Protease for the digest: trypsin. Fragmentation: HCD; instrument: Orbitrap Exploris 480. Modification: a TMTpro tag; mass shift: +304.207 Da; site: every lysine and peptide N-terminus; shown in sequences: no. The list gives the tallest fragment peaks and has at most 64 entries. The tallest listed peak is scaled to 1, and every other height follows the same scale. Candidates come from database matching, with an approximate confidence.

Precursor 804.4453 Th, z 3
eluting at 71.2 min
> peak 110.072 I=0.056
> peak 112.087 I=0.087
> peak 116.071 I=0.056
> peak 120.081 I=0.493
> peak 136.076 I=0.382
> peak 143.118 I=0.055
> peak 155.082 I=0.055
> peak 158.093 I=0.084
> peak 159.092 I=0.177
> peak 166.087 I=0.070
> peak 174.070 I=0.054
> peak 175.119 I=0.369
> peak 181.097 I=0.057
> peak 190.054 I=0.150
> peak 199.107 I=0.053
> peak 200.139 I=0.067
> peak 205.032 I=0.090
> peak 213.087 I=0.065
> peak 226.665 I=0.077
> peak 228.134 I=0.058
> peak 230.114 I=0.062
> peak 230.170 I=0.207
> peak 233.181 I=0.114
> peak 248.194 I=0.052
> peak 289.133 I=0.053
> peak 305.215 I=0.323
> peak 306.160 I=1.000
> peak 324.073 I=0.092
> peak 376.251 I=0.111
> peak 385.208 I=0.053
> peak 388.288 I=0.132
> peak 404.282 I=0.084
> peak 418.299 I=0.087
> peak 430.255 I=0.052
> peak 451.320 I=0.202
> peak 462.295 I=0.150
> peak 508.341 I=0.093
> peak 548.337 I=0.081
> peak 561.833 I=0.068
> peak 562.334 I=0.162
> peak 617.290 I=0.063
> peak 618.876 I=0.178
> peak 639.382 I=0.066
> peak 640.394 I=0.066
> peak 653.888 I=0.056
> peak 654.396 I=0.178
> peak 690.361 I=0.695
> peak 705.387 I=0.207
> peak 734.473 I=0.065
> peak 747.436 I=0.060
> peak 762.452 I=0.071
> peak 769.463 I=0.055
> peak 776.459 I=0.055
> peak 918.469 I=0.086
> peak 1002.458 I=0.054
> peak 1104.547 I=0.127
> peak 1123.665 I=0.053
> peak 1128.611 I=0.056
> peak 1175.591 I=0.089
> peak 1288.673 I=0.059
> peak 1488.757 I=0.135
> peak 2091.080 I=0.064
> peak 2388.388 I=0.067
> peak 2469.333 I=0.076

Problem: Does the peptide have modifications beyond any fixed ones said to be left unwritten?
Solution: No, there is none to report.

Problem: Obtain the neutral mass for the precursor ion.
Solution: Result 2410.314 Da; calc: (m/z − 1.00728) × 3.

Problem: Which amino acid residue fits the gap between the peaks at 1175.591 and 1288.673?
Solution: Observed 113.082, residue mass 113.084, matched to leucine or isoleucine (L/I).

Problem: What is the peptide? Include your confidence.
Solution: AKDAELAWIDGVLDMR
P(correct): 99%

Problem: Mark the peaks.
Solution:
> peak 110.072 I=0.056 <?>
> peak 112.087 I=0.087 <imm. R-NH3>
> peak 116.071 I=0.056 <?>
> peak 120.081 I=0.493 <?>
> peak 136.076 I=0.382 <?>
> peak 143.118 I=0.055 <?>
> peak 155.082 I=0.055 <?>
> peak 158.093 I=0.084 <y1-NH3+>
> peak 159.092 I=0.177 <imm. W>
> peak 166.087 I=0.070 <?>
> peak 174.070 I=0.054 <?>
> peak 175.119 I=0.369 <y1+>
> peak 181.097 I=0.057 <?>
> peak 190.054 I=0.150 <?>
> peak 199.107 I=0.053 <?>
> peak 200.139 I=0.067 <?>
> peak 205.032 I=0.090 <?>
> peak 213.087 I=0.065 <?>
> peak 226.665 I=0.077 <?>
> peak 228.134 I=0.058 <?>
> peak 230.114 I=0.062 <?>
> peak 230.170 I=0.207 <?>
> peak 233.181 I=0.114 <?>
> peak 248.194 I=0.052 <?>
> peak 289.133 I=0.053 <y2-NH3+>
> peak 305.215 I=0.323 <whole tag>
> peak 306.160 I=1.000 <y2+>
> peak 324.073 I=0.092 <?>
> peak 376.251 I=0.111 <b1+>
> peak 385.208 I=0.053 <int. AELA>
> peak 388.288 I=0.132 <?>
> peak 404.282 I=0.084 <?>
> peak 418.299 I=0.087 <?>
> peak 430.255 I=0.052 <?>
> peak 451.320 I=0.202 <?>
> peak 462.295 I=0.150 <b3++>
> peak 508.341 I=0.093 <?>
> peak 548.337 I=0.081 <int. KD>
> peak 561.833 I=0.068 <?>
> peak 562.334 I=0.162 <b5++>
> peak 617.290 I=0.063 <?>
> peak 618.876 I=0.178 <b6++>
> peak 639.382 I=0.066 <?>
> peak 640.394 I=0.066 <?>
> peak 653.888 I=0.056 <?>
> peak 654.396 I=0.178 <b7++>
> peak 690.361 I=0.695 <y6+>
> peak 705.387 I=0.207 <?>
> peak 734.473 I=0.065 <?>
> peak 747.436 I=0.060 <b8++>
> peak 762.452 I=0.071 <?>
> peak 769.463 I=0.055 <?>
> peak 776.459 I=0.055 <?>
> peak 918.469 I=0.086 <y8+>
> peak 1002.458 I=0.054 <?>
> peak 1104.547 I=0.127 <y9+>
> peak 1123.665 I=0.053 <b5+>
> peak 1128.611 I=0.056 <?>
> peak 1175.591 I=0.089 <y10+>
> peak 1288.673 I=0.059 <y11+>
> peak 1488.757 I=0.135 <y13+>
> peak 2091.080 I=0.064 <?>
> peak 2388.388 I=0.067 <?>
> peak 2469.333 I=0.076 <?>

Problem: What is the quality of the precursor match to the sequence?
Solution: The error is -1.4 ppm, given a calculated m/z of 804.4465.

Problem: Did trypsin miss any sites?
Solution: 1 (after K2).

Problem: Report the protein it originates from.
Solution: Cleavage and polyadenylation specificity factor subunit 2 (CPSF2, Q9P2I0), residues 623 to 638.